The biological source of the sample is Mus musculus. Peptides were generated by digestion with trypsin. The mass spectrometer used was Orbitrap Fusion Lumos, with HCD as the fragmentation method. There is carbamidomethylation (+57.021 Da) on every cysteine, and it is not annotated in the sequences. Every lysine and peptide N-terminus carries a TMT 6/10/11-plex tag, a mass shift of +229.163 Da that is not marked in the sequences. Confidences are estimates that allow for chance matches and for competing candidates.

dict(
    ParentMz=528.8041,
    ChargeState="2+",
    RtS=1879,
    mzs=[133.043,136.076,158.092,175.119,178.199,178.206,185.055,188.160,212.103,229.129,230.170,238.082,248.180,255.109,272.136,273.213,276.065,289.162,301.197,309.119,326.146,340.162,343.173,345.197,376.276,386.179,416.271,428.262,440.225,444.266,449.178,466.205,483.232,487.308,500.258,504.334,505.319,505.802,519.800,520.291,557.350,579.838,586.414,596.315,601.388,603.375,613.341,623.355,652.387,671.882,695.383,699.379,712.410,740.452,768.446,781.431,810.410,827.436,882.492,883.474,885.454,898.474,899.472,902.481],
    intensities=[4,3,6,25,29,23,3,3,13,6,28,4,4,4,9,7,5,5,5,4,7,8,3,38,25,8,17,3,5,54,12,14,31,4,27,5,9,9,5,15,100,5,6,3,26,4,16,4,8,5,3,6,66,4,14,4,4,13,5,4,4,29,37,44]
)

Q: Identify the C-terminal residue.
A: Arginine, i.e. R.

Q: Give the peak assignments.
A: 175.119 -> y1 +R; 289.162 -> y2 +N; 500.258 -> y4 +PN; 613.341 -> y5 +L; 712.410 -> y6 +V; 345.197 -> b1 +D; 444.266 -> b2 +V; 557.350 -> b3 +L; 768.446 -> b5 +PN; 882.492 -> b6 +N; 158.092 -> y1-NH3; 272.136 -> y2-NH3; 386.179 -> y3-NH3; 483.232 -> y4-NH3; 596.315 -> y5-NH3; 695.383 -> y6-NH3; 416.271 -> a2; 740.452 -> a5; 519.800 -> prec-H2O²⁺; 520.291 -> prec-NH3²⁺; 212.103 -> int PN; 326.146 -> int PNN; 230.170 -> tag ion

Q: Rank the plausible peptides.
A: DVLPNNR
How sure: 99%

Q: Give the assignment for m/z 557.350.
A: The peak at m/z 557.350 is b3: the first 3 residues (DVL), charge 1+.

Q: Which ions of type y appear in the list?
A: y1, y2, y4, y5 and y6.

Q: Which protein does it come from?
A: Tripeptidyl-peptidase 2 (Tpp2, Q64514), residues 811 to 817.

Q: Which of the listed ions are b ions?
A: b1, b2, b3, b5 and b6.